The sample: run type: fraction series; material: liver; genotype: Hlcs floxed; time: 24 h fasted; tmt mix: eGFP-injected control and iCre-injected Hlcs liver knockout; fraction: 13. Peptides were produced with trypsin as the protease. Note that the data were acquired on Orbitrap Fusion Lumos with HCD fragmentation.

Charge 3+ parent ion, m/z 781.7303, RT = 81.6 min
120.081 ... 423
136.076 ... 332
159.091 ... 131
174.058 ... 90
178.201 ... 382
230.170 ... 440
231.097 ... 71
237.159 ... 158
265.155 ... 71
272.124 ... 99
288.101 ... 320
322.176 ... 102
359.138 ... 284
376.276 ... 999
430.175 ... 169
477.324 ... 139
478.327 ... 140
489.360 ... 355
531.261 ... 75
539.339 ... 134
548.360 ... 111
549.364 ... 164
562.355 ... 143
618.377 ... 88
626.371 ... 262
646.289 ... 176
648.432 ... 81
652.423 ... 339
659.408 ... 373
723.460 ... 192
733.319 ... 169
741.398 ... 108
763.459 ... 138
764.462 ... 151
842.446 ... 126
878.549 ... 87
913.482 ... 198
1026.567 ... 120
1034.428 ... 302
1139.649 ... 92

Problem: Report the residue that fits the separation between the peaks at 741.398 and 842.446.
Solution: The gap equals 101.048 and corresponds to threonine (T), which has a residue mass of 101.048.

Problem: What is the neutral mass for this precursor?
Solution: Result 2342.169 Da; calc: (m/z − 1.00728) × 3.

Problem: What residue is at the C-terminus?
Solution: That is lysine (K).

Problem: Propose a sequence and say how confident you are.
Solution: [+42.0106]-MNAAAEAEFNILLATDSYK[+229.1629], probability 99%

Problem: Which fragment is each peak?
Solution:
* 376.28 = y1
* 539.34 = y2
* 626.37 = y3
* 741.40 = y4
* 842.45 = y5
* 913.48 = y6
* 1026.57 = y7
* 1139.65 = y8
* 174.06 = b1
* 288.10 = b2
* 359.14 = b3
* 430.18 = b4
* 272.12 = internal AAE
* 120.08 = immonium F
* 136.08 = immonium Y
* 230.17 = whole tag

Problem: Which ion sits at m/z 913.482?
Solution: Identity of m/z 913.482: y6 - the last 6 residues (ATDSYK), charge 1+.

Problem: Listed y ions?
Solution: y1, y2, y3, y4, y5, y6, y7 and y8.